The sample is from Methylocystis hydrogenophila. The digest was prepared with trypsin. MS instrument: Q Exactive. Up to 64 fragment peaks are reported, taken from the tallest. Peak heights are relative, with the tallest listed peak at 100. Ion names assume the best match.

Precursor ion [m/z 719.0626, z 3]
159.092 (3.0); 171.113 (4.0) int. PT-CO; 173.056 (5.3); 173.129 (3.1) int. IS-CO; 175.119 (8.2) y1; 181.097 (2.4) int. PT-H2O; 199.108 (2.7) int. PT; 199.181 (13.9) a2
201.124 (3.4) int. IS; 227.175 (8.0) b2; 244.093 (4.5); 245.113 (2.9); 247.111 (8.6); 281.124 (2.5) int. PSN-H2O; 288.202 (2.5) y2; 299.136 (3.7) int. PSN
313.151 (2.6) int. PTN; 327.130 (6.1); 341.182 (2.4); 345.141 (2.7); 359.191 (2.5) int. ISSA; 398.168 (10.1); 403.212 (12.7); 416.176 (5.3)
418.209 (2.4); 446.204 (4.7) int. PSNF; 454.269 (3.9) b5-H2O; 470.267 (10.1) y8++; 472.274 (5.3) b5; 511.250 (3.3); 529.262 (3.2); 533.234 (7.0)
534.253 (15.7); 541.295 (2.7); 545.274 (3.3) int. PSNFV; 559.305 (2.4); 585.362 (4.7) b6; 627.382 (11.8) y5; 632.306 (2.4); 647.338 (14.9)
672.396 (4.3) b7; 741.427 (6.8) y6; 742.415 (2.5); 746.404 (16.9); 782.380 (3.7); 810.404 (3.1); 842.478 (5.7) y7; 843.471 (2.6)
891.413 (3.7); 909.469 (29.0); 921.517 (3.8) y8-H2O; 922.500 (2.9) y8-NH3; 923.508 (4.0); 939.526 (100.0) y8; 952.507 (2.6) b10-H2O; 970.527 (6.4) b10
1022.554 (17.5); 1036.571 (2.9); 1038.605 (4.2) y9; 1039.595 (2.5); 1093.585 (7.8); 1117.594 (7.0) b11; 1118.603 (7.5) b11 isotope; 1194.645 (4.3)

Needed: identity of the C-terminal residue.
R, that is, arginine.

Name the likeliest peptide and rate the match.
LISSAISPSNFVPTNPELLR - very strong, 99%
Likely co-fragmented peptide: DGATALYVLMPMR [z=2] - 173.056 is b2 | 244.093 is b3 | 345.141 is b4 | 403.212 is y3 | 416.176 is b5 | 529.262 is b6 | 534.253 is y4 | 647.338 is y5 | 746.404 is y6 | 909.469 is y7 | 1022.554 is y8 | 1093.585 is y9 | 1194.645 is y10